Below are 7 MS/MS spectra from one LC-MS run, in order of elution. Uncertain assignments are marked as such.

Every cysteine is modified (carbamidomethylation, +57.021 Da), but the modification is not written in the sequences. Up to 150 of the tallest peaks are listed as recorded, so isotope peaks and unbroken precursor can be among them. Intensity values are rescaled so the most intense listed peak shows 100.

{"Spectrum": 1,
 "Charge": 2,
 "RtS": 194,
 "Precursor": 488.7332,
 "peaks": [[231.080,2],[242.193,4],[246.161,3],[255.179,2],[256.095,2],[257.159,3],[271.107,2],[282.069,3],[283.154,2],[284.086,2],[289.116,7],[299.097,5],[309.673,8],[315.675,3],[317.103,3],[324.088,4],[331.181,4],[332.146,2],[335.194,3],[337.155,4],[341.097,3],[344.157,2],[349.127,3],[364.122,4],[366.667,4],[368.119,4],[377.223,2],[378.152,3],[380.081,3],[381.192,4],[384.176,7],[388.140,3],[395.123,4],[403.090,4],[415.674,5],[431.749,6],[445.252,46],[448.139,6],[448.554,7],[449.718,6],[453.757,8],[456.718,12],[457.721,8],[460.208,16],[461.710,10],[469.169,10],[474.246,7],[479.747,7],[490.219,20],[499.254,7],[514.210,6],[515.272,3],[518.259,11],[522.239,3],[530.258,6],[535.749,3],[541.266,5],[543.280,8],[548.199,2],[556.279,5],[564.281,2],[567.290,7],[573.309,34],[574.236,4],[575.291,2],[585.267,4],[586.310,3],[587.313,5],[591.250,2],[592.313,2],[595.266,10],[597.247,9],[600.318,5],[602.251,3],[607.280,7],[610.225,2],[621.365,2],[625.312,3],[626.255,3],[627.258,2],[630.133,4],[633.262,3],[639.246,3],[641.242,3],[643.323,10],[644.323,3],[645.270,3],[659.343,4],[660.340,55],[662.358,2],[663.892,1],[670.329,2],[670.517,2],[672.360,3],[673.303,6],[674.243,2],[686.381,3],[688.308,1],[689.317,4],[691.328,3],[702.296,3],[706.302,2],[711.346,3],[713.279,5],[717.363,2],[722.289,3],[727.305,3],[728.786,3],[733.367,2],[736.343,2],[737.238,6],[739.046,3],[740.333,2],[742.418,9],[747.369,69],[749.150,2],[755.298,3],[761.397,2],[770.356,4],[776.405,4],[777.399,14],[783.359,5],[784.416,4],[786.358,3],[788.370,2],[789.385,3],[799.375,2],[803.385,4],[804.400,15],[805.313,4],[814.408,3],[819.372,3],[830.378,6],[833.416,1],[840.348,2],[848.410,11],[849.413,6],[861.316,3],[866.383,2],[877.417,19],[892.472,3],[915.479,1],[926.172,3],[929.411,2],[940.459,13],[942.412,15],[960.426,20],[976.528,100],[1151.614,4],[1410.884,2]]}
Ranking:
  GN[Deamidated]GSSQAGAAR: likely
  GNGSSQAGAAR at M+1: unlikely
A deamidated peptide is hard to tell from a heavier isotope of the unmodified one.
Assigned peaks for the first candidate:
mz,ion
445.252,y5
573.309,y6
660.340,y7
747.369,y8
804.400,y9
460.208,y10(2+)
317.103,b4
556.279,y6-17
643.323,y7-17
299.097,b4-18
713.279,b9-18
344.157,int. SQAG
644.323,y7-17 iso1

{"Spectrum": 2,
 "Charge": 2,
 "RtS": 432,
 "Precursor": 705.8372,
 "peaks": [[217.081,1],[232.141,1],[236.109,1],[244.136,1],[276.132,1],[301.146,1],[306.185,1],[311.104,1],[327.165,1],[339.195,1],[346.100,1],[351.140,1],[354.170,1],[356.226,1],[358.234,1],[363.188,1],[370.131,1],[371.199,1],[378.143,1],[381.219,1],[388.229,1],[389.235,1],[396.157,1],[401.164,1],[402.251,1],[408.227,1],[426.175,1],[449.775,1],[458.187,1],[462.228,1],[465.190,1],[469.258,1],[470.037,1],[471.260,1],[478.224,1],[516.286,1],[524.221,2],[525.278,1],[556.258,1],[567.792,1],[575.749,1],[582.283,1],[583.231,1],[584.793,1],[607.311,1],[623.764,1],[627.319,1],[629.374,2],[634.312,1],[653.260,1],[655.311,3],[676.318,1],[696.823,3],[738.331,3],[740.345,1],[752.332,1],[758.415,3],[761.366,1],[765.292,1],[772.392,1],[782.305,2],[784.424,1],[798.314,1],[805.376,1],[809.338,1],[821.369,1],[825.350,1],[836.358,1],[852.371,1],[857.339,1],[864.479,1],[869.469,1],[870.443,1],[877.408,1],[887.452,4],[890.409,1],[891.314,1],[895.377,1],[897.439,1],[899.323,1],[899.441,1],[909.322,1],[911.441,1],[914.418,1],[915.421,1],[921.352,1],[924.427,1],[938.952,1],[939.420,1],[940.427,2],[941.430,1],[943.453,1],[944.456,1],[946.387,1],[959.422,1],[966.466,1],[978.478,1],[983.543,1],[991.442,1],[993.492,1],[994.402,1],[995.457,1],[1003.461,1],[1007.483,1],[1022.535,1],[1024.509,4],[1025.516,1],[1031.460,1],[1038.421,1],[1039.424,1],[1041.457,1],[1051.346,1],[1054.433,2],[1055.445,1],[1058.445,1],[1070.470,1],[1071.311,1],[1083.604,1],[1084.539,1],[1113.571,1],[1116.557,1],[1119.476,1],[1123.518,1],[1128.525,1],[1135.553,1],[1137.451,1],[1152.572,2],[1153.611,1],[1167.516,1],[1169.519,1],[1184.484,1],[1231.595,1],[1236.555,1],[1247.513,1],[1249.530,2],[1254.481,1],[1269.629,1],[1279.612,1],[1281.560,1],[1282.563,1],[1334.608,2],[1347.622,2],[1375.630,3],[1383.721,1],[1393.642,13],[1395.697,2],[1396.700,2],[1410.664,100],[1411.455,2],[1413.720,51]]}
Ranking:
  SGNQHEELQNVR: probable
Intensity explained: 50%
Assigned peaks:
mz,ion
388.229,y3
516.286,y4
629.374,y5
758.415,y6
887.452,y7
1024.509,y8
1152.572,y9
524.221,b5
653.260,b6
782.305,b7
895.377,b8
1236.555,b11
371.199,y3-17
870.443,y7-17
1007.483,y8-17
1135.553,y9-17
567.792,y9-18(2+)
370.131,b4-17
1119.476,b10-18
696.823,prec-18(2+)
1410.664,prec
389.235,y3 iso1
1025.516,y8 iso1

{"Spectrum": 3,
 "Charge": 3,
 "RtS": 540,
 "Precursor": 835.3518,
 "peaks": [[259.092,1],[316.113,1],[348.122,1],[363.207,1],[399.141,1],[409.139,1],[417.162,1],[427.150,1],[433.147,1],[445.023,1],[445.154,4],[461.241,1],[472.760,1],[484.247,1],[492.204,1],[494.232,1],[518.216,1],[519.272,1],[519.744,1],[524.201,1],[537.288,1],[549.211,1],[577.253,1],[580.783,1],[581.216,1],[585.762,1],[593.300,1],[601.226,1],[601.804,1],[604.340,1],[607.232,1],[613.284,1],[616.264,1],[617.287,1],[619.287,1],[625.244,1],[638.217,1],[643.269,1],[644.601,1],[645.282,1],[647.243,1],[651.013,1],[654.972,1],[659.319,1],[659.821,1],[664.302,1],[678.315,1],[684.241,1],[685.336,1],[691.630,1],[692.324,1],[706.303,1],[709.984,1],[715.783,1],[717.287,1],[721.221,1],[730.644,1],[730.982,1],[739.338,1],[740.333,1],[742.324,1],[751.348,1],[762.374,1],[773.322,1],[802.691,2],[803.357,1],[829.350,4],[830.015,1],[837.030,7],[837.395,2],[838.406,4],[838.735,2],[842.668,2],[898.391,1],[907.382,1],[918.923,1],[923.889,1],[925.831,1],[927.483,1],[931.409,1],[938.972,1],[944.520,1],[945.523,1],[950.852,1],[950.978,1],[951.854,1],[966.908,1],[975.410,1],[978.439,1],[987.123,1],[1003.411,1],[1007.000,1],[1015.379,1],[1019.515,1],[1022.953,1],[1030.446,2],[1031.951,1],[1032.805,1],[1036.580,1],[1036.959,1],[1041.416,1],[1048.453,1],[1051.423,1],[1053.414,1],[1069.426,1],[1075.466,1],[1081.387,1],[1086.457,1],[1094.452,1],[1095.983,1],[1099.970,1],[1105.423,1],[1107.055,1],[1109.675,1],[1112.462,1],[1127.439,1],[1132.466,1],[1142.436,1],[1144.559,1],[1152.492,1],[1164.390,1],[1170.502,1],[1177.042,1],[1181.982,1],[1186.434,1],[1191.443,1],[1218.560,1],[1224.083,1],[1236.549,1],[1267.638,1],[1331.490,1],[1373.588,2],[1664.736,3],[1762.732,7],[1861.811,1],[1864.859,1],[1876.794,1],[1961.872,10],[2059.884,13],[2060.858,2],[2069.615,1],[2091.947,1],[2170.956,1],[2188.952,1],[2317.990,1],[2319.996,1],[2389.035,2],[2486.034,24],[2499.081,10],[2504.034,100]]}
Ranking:
  EGEEPTVYS[Phospho]DDEEPKDETARK: unlikely
  EGEEPTVY[Phospho]SDDEEPKDETARK: unlikely
  EGEEPTVYSDDEEPKDET[Phospho]ARK: unlikely
Too few site-determining ions to place the modification firmly.
Assigned peaks for the first candidate:
mz,ion
604.340,y5
944.520,y8
472.760,y8(2+)
537.288,y9(2+)
601.804,y10(2+)
659.319,y11(2+)
1762.732,y14
1861.811,y15
931.409,y15(2+)
2059.884,y17
1030.446,y17(2+)
2188.952,y18
2317.990,y19
316.113,b3
445.154,b4
643.269,b6
742.324,b7
950.852,b16(2+)
1015.379,b17(2+)
927.483,y8-17
593.300,y10-17(2+)
751.348,y13-98(2+)
1664.736,y14-98
1864.859,y16-98
1961.872,y17-98
2170.956,y18-18
1086.457,y18-17(2+)
427.150,b4-18
524.201,b5-18
625.244,b6-18
417.162,a4
802.691,prec-98(3+)
829.350,prec-18(3+)
2504.034,prec
461.241,int. PTVY
659.821,y11(2+) iso1
945.523,y8 iso1

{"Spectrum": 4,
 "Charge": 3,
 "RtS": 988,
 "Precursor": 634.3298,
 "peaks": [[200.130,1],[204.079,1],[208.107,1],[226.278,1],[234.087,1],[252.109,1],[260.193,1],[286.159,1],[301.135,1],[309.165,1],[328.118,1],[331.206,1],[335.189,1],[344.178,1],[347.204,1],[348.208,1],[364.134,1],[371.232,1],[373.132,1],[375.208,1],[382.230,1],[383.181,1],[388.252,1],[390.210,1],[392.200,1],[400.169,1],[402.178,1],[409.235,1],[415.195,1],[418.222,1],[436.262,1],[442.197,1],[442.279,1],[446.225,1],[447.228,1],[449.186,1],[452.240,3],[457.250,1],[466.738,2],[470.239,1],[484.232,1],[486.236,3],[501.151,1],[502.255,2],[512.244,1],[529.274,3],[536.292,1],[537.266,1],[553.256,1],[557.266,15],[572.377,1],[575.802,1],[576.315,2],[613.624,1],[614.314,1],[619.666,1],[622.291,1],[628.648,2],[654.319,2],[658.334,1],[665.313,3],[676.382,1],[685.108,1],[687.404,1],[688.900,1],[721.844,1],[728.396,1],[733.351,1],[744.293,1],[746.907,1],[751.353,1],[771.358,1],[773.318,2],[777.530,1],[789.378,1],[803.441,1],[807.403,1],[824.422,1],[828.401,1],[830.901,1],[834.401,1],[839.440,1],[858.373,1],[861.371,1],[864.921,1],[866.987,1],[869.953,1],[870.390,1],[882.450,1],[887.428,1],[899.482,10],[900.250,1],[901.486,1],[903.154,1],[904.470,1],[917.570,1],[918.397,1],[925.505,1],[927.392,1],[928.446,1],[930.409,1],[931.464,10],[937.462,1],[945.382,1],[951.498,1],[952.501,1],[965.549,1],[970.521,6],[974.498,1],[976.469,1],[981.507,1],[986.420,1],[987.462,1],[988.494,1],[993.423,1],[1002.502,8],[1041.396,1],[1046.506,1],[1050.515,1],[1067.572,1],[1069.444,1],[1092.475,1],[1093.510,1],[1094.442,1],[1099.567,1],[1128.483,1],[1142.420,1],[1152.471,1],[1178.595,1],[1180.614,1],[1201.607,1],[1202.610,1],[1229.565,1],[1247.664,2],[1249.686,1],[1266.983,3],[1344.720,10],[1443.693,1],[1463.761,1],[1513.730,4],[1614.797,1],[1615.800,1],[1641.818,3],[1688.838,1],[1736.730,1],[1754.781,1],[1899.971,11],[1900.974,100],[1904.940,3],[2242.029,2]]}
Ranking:
  REEAAPPT[Dehydrated]PAPDDLAQLK: probable
Intensity explained: 67%
Assigned peaks:
mz,ion
260.193,y2
388.252,y3
572.377,y5
687.404,y6
899.482,y8
970.521,y9
1067.572,y10
575.802,y11(2+)
1247.664,y12
1344.720,y13
415.195,b3
486.236,b4
557.266,b5
654.319,b6
834.401,b8
931.464,b9
1002.502,b10
1099.567,b11
665.313,b13(2+)
721.844,b14(2+)
1513.730,b15
371.232,y3-17
882.450,y8-17
529.274,a5
628.648,prec-17(3+)
1900.974,prec

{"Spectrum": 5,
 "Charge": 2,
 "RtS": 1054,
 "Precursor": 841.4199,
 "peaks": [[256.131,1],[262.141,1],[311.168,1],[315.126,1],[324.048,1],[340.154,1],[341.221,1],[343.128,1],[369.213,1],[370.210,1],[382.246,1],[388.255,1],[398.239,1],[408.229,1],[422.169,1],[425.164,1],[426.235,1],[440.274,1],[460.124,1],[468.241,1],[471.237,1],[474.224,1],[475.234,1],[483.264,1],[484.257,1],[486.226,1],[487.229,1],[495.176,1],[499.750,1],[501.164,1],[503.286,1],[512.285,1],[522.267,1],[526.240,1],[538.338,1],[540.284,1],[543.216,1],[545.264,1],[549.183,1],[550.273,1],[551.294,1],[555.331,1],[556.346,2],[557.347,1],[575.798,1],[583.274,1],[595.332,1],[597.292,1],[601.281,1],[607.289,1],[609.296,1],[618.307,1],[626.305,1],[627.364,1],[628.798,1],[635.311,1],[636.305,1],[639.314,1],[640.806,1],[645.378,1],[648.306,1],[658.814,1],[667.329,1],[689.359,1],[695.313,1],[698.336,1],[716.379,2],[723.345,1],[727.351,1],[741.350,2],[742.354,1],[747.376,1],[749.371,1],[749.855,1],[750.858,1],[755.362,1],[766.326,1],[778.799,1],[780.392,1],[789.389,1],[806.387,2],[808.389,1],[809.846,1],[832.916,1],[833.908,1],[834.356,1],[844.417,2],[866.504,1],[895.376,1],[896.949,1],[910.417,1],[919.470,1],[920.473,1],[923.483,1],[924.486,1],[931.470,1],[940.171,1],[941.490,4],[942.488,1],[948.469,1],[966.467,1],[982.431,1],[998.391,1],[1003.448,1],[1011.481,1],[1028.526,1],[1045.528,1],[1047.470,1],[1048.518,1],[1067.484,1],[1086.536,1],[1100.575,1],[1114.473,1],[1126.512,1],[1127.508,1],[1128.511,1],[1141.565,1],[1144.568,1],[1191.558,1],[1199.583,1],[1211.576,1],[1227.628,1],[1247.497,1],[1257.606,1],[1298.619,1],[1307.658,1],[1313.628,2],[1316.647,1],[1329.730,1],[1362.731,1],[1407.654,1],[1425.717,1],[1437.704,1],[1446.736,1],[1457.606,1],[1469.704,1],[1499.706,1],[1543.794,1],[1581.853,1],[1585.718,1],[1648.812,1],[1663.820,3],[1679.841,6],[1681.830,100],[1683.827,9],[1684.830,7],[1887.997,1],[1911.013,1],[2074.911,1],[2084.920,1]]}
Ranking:
  PSALGGGGGSPGACPALGAK: probable
Intensity explained: 65%
Assigned peaks:
mz,ion
388.255,y4
556.346,y6
716.379,y7
941.490,y10
1028.526,y11
1199.583,y14
1313.628,y16
749.371,y18(2+)
256.131,b3
369.213,b4
426.235,b5
540.284,b7
741.350,b10
966.467,b13
648.306,y16-18(2+)
408.229,b5-18
522.267,b7-18
636.305,b9-18
723.345,b10-18
341.221,a4
398.239,a5
512.285,a7
832.916,prec-17(2+)
1681.830,prec
557.347,y6 iso1
742.354,b10 iso1
942.488,y10 iso1

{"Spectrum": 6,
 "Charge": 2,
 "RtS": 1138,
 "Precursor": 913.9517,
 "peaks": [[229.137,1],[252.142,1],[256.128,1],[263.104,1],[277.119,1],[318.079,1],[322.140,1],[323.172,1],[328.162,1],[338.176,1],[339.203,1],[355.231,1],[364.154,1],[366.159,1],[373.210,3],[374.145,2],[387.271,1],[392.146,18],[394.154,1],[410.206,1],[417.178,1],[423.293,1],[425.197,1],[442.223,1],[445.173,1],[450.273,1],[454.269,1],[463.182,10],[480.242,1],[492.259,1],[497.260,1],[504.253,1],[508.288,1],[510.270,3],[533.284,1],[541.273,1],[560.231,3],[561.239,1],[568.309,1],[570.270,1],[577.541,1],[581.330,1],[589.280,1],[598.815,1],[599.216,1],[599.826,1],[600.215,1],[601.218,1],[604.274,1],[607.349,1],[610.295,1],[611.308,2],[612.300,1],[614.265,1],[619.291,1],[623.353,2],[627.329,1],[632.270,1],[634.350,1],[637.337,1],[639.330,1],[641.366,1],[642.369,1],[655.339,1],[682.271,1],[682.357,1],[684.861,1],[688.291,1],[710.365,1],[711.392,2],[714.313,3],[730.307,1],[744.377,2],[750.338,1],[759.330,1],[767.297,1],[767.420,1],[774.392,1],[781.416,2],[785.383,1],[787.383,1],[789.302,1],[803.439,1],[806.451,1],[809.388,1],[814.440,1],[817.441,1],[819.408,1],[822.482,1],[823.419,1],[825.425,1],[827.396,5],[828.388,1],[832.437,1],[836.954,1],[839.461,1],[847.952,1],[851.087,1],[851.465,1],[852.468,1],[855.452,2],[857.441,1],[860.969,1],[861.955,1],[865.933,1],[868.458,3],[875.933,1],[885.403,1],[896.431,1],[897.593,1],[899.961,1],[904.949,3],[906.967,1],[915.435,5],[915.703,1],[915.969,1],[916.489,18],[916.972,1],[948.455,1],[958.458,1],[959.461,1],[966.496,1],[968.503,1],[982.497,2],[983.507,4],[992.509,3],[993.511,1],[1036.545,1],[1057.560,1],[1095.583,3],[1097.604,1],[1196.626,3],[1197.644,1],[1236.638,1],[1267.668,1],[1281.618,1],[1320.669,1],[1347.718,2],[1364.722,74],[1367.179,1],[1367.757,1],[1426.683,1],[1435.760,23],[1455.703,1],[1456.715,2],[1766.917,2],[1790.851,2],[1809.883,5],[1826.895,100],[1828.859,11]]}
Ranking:
  [Formyl]-SFEAPATINSASLHPEK: probable
Intensity explained: 66%
Assigned peaks:
mz,ion
373.210,y3
510.270,y4
623.353,y5
781.416,y7
868.458,y8
982.497,y9
1095.583,y10
1196.626,y11
598.815,y11(2+)
1267.668,y12
1364.722,y13
1435.760,y14
263.104,b2
392.146,b3
463.182,b4
560.231,b5
492.259,y4-18
774.392,y15-17(2+)
445.173,b4-18
714.313,b7-18
827.396,b8-18
364.154,a3
904.949,prec-18(2+)
1826.895,prec
277.119,int. FE
561.239,b5 iso1

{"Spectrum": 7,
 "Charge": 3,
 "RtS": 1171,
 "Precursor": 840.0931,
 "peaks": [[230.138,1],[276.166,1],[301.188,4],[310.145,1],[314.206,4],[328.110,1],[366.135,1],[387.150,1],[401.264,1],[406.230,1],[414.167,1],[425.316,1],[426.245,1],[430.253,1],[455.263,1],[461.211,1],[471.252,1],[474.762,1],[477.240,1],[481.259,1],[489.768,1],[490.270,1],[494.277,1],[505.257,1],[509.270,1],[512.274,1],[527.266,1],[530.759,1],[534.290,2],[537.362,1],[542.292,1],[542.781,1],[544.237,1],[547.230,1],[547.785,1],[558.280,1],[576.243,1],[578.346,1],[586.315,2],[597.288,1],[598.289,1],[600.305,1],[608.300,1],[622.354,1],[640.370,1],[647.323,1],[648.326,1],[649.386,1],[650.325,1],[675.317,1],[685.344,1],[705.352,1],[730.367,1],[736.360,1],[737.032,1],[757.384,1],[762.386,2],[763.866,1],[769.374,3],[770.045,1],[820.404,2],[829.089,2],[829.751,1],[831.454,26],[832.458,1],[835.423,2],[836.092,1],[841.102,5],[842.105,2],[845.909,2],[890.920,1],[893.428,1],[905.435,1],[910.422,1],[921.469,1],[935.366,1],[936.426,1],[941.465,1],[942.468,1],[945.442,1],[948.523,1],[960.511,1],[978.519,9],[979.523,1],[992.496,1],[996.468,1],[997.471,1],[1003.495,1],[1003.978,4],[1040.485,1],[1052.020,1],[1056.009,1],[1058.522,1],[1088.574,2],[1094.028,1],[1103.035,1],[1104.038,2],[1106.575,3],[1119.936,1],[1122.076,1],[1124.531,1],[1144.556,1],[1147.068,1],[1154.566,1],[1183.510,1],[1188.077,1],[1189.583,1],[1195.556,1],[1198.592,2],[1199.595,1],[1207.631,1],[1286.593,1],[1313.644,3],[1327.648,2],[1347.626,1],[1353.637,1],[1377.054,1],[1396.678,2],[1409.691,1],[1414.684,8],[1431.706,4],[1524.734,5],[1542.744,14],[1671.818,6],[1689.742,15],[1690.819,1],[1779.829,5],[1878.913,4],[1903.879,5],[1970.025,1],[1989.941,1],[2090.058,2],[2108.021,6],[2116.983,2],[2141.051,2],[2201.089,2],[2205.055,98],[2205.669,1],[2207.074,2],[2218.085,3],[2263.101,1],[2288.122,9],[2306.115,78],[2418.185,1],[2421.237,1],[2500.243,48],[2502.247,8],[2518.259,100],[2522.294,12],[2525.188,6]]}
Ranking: no peptide assigned

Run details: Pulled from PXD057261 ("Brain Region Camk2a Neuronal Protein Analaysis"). Sample organism: Mus musculus. Brain tissue sonicated in urea/SDS lysis buffer, lipid and nucleic acid removal, pre-clearing, enrichment of azide-labelled proteins on DBCO agarose beads, digestion, desalting; nanoElute C18 25 cm, 32 min gradient, timsTOF Pro DDA-PASEF. Experimental condition: extract: BONCAT-labelled protein enrichment (DBCO beads). Enzymatic digestion was performed using trypsin. Instrument = timsTOF Pro.